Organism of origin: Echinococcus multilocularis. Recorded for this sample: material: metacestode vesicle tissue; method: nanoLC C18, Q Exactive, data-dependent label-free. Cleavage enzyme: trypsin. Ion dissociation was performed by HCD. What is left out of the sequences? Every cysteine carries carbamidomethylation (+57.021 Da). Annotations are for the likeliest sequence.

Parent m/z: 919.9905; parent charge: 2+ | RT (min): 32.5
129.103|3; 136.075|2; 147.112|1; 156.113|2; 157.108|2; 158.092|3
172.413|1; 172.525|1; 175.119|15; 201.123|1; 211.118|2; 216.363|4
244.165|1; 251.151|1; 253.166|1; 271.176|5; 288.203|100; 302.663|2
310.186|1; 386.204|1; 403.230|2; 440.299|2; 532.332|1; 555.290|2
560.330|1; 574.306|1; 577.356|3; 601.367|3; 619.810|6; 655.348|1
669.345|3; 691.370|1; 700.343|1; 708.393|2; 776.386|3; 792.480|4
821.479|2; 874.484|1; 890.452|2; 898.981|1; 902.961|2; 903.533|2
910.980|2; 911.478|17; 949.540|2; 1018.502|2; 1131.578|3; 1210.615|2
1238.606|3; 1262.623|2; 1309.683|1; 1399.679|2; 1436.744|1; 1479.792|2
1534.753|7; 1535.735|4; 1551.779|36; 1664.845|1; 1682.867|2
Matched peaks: 175.12 [y1] | 288.20 [y2] | 403.23 [y3] | 601.37 [y5] | 1018.50 [y8] | 1131.58 [y9] | 1262.62 [y10] | 1399.68 [y11] | 700.34 [y11^2] | 1682.87 [y14] | 440.30 [b4] | 577.36 [b5] | 708.39 [b6] | 821.48 [b7] | 949.54 [b8] | 555.29 [b9^2] | 1238.61 [b10] | 619.81 [b10^2] | 669.35 [b11^2] | 1436.74 [b12] | 1551.78 [b13] | 776.39 [b13^2] | 1664.85 [b14] | 157.11 [y1-H2O] | 158.09 [y1-NH3] | 271.18 [y2-NH3] | 386.20 [y3-NH3] | 211.12 [b2-NH3] | 310.19 [b3-NH3] | 560.33 [b5-NH3] | 691.37 [b6-NH3] | 1534.75 [b13-NH3] | 1210.62 [a10] | 910.98 [precursor-H2O^2] | 911.48 [precursor-NH3^2] | 251.15 [internal-LH]
Proposed peptide: RAVLHMLQCEVVDLR
Assignment confidence: 99%
Elemental formula: C78H135N25O22S2; Theoretical neutral mass: 1837.9655 Da; Share of listed intensity explained: 85%; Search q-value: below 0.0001; Organism: Echinococcus multilocularis; Measured neutral mass: 1837.966 Da; Residues the ladder does not order: A2-L4